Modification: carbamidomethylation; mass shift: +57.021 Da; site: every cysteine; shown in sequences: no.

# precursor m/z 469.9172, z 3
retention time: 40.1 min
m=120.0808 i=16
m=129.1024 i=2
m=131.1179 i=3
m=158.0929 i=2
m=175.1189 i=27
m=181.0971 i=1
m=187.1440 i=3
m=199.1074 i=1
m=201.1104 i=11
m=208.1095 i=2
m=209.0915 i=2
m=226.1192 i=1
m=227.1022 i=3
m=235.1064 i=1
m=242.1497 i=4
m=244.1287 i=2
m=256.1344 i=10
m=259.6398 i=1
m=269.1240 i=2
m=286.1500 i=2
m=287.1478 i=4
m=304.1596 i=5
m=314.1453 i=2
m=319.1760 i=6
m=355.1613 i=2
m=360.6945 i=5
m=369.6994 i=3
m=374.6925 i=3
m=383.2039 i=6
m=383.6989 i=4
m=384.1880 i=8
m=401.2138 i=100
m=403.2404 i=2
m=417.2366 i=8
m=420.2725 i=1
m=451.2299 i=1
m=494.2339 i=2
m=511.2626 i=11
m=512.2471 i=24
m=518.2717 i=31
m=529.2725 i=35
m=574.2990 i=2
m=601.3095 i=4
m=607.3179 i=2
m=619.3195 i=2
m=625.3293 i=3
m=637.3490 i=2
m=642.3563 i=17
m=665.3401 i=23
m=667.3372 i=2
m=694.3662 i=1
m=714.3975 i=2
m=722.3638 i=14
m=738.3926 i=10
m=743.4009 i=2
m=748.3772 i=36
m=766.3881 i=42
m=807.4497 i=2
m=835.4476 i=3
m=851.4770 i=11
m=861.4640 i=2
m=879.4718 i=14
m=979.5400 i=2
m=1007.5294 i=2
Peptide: FRVDFTLQPER
Conf.: 0.99
Mods: none | Chemical formula: C64H98N18O18 | Error: -0.6 ppm | Bonds covered: 8 of 10 | Stretches of unproven order: F1-V3
Peaks accounted for: 175.1189: y1 +R; 304.1596: y2 +E; 401.2138: y3 +P; 201.1104: y3++; 529.2725: y4 +Q; 642.3563: y5 +L; 743.4009: y6 +T; 403.2404: b3 +FRV; 518.2717: b4 +D; 259.6398: b4++; 665.3401: b5 +F; 766.3881: b6 +T; 383.6989: b6++; 879.4718: b7 +L; 1007.5294: b8 +Q; 158.0929: y1-NH3; 286.1500: y2-H2O; 383.2039: y3-H2O; 384.1880: y3-NH3; 511.2626: y4-H2O; 512.2471: y4-NH3; 256.1344: y4-H2O++; 625.3293: y5-NH3; 287.1478: b2-NH3; 748.3772: b6-H2O; 374.6925: b6-H2O++; 861.4640: b7-H2O; 637.3490: a5; 738.3926: a6; 851.4770: a7; 979.5400: a8; 199.1074: internal-PE-CO; 209.0915: internal-PE-H2O; 226.1192: internal-QP; 227.1022: internal-PE; 242.1497: internal-LQ; 355.1613: internal-QPE; 120.0808: F immonium

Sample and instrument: Recorded for this sample: run type: standard. Tandem mass spectra were obtained by HCD. Material: synthetic peptides.